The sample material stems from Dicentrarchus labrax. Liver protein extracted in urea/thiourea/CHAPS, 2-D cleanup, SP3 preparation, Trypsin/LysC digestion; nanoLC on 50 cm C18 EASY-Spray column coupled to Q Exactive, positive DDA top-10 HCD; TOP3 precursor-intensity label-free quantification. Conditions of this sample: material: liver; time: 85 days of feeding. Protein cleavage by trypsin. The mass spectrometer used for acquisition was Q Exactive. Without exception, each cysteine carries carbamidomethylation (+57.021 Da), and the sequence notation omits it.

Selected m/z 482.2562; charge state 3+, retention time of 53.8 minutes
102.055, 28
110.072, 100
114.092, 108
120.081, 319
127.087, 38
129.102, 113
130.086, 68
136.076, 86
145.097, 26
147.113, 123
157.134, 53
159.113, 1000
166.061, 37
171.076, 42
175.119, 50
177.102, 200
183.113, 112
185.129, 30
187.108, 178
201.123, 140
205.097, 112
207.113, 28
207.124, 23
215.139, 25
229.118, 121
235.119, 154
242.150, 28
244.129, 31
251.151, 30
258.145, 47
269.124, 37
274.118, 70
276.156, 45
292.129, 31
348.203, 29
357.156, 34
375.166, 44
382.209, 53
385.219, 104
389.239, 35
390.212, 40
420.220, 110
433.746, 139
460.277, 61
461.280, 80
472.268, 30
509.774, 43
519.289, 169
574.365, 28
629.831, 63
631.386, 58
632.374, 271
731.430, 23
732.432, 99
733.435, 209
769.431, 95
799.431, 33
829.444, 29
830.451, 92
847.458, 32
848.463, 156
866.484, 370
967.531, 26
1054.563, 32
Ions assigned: 175.12 [y1], 420.22 [y4], 519.29 [y5], 632.37 [y6], 769.43 [y7], 385.22 [y7^2+], 866.48 [y8], 433.75 [y8^2+], 967.53 [y9], 1054.56 [y10], 629.83 [y12^2+], 187.11 [b2], 244.13 [b3], 159.11 [a2], 177.10 [int(GF-CO)], 205.10 [int(GF)], 207.12 [int(PH-CO)], 235.12 [int(PH)], 251.15 [int(HL)], 258.15 [int(VSA)], 274.12 [int(GFS-H2O)], 292.13 [int(GFS)], 348.20 [int(PHL)], 110.07 [imm(H)], 120.08 [imm(F)]
Potential peptides:
#1 SVGFSTPHLVSASR | 99%
PTMs: none; Elemental formula: C63H101N19O20; Precursor mass error: -0.2 ppm; Protein: Arsenite methyltransferase (zgc:153372, A0A8C4E4D1); Taxon: Dicentrarchus labrax; Neutral mass: 1443.747 Da; Order not shown by the fragments: S1-V2, S11-S13